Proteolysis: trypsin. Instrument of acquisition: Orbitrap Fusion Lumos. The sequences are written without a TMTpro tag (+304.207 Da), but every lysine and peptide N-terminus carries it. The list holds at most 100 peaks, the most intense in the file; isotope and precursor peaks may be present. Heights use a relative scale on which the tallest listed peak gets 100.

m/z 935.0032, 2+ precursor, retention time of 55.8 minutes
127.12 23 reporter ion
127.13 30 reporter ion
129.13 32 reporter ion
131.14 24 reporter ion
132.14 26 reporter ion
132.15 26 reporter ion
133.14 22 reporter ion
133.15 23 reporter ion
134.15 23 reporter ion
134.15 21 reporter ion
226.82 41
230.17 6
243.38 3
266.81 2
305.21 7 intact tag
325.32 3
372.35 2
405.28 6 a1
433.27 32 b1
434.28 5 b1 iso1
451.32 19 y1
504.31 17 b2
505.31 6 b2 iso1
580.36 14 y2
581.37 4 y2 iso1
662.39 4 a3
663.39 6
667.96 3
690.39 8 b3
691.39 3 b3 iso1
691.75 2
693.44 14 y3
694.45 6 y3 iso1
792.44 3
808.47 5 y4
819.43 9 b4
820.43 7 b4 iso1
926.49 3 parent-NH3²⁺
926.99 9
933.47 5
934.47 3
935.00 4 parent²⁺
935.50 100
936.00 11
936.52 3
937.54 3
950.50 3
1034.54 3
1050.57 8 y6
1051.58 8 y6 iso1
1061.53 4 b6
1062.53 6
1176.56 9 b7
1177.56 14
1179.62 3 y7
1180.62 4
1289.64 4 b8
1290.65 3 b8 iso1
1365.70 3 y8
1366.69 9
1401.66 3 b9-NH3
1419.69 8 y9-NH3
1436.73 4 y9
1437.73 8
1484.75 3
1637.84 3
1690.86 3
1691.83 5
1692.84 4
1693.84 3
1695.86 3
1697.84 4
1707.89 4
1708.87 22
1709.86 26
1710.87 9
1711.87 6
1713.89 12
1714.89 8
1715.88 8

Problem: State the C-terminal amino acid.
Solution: K, that is, lysine.

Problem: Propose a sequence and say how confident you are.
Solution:
1) QAWENQDIEK [confident, 99%]

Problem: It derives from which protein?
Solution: Uncharacterized conserved (Bd1075, Q6MNZ7), residues 211 to 220.